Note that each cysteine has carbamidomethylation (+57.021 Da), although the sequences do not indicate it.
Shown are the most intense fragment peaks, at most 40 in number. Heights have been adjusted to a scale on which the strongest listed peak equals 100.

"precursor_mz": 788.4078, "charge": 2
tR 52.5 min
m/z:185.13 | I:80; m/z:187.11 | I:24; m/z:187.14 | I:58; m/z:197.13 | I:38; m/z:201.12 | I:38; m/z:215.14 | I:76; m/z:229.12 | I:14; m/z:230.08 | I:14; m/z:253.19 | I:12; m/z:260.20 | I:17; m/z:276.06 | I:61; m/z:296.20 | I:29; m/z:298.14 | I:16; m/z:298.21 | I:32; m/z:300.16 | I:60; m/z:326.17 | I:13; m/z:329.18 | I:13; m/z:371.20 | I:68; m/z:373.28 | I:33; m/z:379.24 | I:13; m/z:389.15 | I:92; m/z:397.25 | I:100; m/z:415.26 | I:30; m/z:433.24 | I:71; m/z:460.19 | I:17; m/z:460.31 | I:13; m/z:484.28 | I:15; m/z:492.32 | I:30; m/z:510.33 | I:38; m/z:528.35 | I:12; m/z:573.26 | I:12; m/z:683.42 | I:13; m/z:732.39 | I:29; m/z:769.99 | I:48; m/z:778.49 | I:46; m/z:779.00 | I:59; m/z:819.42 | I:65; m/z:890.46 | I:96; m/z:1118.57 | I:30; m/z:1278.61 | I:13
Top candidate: LALCDIASGEISQAK, 99%
PTMs: only the fixed ones
Chemical formula: C66H114N18O24S
Calculated monoisotopic mass: 1574.7974 Da
Explained intensity: 41%
Peak assignments:
b2	185.13
y2-NH3	201.12
b3	298.21
DIA internal	300.16
y3-NH3	329.18
LCD internal	389.15
y4	433.24
b5	573.26
y7	732.39
y8	819.42
y9	890.46
y11	1118.57
y12	1278.61

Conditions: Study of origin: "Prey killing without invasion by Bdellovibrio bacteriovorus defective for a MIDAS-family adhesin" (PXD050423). Sample details: organism: Escherichia coli prey with Bdellovibrio bacteriovorus predator; strain: B. bacteriovorus HD100 Δbd0875 on E. coli S17-1; material: empty bdelloplasts enriched by Percoll gradient; genotype: predator deletion of bd0875 (MIDAS adhesin). Protease used: trypsin. Tandem mass spectra were obtained on Q Exactive by means of HCD fragmentation.